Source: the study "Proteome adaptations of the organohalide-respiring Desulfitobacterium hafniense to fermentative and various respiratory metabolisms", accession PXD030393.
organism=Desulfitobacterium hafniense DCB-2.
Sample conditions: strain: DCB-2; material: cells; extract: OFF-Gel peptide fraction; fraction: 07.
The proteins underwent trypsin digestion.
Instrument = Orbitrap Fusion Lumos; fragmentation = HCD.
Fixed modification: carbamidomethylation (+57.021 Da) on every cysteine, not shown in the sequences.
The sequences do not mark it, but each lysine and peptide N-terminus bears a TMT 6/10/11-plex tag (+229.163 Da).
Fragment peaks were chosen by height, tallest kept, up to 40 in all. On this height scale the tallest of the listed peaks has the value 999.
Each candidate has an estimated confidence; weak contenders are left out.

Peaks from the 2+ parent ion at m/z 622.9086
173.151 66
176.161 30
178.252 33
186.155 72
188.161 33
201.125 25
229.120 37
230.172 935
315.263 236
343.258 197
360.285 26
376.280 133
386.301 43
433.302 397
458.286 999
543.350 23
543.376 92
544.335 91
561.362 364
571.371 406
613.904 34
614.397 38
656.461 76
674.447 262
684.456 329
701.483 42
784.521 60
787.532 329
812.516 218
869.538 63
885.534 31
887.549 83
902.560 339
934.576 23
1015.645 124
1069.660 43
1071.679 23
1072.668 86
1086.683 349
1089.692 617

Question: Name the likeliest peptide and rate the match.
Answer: IDLLQGK
Est. probability: 99%

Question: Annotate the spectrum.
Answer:
- 376.280: y1 +K
- 433.302: y2 +G
- 561.362: y3 +Q
- 674.447: y4 +L
- 787.532: y5 +L
- 902.560: y6 +D
- 343.258: b1 +I
- 458.286: b2 +D
- 571.371: b3 +L
- 684.456: b4 +L
- 812.516: b5 +Q
- 869.538: b6 +G
- 543.350: y3-H2O
- 544.335: y3-NH3
- 885.534: y6-NH3
- 315.263: a1
- 543.376: a3
- 656.461: a4
- 784.521: a5
- 613.904: p-H2O 2+
- 614.397: p-NH3 2+
- 201.125: DL-CO internal
- 229.120: DL internal
- 230.172: cleaved tag

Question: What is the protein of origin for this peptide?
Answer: [methyl-Co(III) glycine betaine-specific corrinoid protein]--tetrahydrofolate methyltransferase (mtgA, Q24SP6), residues 167 to 173.